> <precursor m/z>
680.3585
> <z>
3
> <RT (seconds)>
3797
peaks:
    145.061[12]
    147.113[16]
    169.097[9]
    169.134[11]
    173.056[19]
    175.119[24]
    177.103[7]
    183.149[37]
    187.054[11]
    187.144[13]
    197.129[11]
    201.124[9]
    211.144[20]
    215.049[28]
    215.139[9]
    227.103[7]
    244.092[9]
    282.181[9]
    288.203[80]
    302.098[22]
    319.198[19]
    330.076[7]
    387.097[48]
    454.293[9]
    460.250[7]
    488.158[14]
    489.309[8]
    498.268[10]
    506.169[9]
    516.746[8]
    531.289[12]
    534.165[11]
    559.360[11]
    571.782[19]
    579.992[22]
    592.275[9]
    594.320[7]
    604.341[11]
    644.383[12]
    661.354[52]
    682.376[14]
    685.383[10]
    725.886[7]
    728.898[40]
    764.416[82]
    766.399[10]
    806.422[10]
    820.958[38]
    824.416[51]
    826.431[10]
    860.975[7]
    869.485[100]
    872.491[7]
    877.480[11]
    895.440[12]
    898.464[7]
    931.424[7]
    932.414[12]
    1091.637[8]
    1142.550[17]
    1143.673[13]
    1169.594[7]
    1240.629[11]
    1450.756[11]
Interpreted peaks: 175.119 (y1) | 288.203 (y2) | 460.250 (y4) | 531.289 (y5) | 872.491 (y8) | 685.383 (y12^2) | 728.898 (y13^2) | 764.416 (y14^2) | 820.958 (y15^2) | 869.485 (y16^2) | 579.992 (y16^3) | 173.056 (b2) | 302.098 (b3) | 860.975 (y16-NH3^2) | 145.061 (a2) | 183.149 (PL-CO internal) | 211.144 (PL internal) | 227.103 (EP internal) | 244.092 (AGD internal) | 282.181 (PLA internal)
Leading candidate: N(deam)GEPLASQNRVEVLAGDLR, probability 0.98
Precursor error: +4.6 ppm | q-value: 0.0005 | Observed mass: 2038.054 Da | Residues whose order the peaks leave open: N1-G2, Q8-V11, E12-L14, G16-D17

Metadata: Species in the dataset: Homo sapiens and Mus musculus. Sample details: strain: hiPSC-derived induced neurons; material: induced neurons; time: 3 weeks; extract: postsynaptic density fraction. Protein cleavage by trypsin. These are HCD spectra acquired on Q Exactive.